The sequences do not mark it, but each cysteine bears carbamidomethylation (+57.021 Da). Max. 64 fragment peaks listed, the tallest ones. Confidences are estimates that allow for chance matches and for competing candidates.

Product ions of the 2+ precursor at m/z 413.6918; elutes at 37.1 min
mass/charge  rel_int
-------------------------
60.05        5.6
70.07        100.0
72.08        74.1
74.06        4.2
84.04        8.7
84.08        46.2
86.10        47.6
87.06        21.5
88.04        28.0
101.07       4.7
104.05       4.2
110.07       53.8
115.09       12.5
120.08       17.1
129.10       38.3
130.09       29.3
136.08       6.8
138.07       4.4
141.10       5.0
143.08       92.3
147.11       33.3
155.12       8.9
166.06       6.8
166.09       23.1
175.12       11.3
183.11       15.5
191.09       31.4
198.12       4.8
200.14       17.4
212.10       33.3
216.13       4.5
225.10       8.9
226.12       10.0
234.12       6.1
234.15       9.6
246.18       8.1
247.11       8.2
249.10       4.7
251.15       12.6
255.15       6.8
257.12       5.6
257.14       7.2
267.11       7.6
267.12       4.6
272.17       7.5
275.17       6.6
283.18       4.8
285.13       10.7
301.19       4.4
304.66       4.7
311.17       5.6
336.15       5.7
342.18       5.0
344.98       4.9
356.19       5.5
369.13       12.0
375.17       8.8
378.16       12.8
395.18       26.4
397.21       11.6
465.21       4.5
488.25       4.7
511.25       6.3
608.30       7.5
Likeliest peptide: SMPNYSK
Match confidence: firm
Mods: none; Theoretical neutral mass: 825.3691 Da; Share of listed intensity explained: 35%; Bonds covered: 5 of 6; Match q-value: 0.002; Observed mass: 825.369 Da
Identified fragments:
mz,ion
60.05,a(1)
70.07,P immonium
84.08,K-NH3 immonium
87.06,N immonium
104.05,M immonium
129.10,y(1)-H2O
130.09,y(1)-NH3
136.08,Y immonium
147.11,y(1)
191.09,a(2)
216.13,y(2)-H2O
234.15,y(2)
304.66,y(5)²⁺
375.17,int(PNY)
397.21,y(3)
511.25,y(4)
608.30,y(5)

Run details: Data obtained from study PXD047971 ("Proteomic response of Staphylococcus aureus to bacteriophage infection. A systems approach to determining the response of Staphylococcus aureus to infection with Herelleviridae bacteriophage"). The sample was obtained from Staphylococcus aureus. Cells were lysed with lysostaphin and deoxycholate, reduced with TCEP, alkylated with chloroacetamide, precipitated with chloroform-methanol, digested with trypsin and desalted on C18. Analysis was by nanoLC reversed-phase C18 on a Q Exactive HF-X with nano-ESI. The peptides come from proteins digested with trypsin.